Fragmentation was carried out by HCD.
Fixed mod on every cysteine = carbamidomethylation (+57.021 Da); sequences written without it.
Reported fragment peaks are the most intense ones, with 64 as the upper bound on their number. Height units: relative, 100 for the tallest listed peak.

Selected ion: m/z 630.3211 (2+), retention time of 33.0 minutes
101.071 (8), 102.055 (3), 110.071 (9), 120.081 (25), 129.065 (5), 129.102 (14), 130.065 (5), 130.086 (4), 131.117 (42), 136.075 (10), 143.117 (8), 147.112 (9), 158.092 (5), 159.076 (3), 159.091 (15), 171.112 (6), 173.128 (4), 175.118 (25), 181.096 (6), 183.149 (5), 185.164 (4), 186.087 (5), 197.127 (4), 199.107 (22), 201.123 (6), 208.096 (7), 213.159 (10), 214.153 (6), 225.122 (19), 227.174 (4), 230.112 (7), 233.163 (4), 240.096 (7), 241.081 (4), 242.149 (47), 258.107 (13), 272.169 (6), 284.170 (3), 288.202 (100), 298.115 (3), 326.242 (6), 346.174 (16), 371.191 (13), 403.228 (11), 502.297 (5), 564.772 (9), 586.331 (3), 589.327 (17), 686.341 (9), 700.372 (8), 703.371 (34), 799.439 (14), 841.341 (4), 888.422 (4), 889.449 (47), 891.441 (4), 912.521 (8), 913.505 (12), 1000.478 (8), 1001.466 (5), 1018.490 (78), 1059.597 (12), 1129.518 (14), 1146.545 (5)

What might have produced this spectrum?
IQEWNSVDLR
Posterior probability: 99%
Other contenders: none

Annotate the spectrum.
ion	m/z
y1	175.12
y2	288.20
y3	403.23
y4	502.30
y5	589.33
y6	703.37
y7	889.45
y8	1018.49
y9	1146.55
b2	242.15
b3	371.19
y1-NH3	158.09
y6-NH3	686.34
y8-H2O	1000.48
y8-NH3	1001.47
y9-NH3	1129.52
y9-H2O^2	564.77
b2-NH3	225.12
a2	214.15
int QE-CO	230.11
int QE-H2O	240.10
int QE	258.11
imm. Q	101.07
imm. E	102.06
imm. W	159.09

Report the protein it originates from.
Bifunctional UDP-N-acetylglucosamine 2-epimerase/N-acetylmannosamine kinase (GNE, Q9Y223), residues 492 to 501.

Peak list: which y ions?
y1, y2, y3, y4, y5, y6, y7, y8 and y9.